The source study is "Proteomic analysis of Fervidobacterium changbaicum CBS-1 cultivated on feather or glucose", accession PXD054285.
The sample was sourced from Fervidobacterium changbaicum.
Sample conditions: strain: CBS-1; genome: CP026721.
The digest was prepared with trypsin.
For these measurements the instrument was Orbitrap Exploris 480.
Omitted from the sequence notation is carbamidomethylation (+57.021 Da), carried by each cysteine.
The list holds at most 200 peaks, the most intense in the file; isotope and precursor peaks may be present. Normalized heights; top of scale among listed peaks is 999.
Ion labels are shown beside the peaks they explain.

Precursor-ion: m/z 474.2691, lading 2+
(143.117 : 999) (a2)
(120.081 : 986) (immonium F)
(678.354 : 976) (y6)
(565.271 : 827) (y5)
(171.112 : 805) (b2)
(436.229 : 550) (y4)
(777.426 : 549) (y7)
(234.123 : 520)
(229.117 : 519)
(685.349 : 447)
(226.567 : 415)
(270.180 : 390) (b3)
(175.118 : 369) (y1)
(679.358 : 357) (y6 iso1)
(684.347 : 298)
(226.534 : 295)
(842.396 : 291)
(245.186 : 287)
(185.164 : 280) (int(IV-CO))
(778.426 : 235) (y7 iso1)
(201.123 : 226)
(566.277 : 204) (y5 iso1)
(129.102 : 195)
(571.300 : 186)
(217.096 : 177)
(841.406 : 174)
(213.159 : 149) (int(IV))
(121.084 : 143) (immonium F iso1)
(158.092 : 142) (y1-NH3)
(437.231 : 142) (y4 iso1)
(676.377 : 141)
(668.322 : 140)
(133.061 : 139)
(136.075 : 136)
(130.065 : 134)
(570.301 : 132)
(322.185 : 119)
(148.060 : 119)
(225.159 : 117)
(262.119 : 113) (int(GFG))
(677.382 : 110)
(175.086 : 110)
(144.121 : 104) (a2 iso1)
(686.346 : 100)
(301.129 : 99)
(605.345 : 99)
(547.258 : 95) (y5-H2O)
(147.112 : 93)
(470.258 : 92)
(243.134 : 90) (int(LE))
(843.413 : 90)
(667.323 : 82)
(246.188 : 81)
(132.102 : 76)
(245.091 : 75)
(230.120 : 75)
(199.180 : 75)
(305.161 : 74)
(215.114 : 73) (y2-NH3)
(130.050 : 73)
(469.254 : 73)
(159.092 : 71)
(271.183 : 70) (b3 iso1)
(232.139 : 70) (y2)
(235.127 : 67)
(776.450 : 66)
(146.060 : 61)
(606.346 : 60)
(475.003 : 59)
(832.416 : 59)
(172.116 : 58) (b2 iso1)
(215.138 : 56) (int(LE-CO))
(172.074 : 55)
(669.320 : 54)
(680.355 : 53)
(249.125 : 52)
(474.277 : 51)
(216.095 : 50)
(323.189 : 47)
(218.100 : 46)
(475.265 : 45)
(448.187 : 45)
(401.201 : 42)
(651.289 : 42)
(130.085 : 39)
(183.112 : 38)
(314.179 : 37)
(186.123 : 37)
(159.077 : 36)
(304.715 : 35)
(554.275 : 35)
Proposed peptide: GIVLEGFGR - 99%
Calculated mass: 946.5236 Da; Precursor mass error: +0.0 ppm; Intensity explained: 53%; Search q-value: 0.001; Source protein: Asparaginase (CBS1_07045, A0ABX5QSN1); Protein positions: 242-250; Protein's organism: Fervidobacterium changbaicum; Measured neutral mass: 946.524 Da; Order not fixed by the main ion series: G1-I2, G6-F7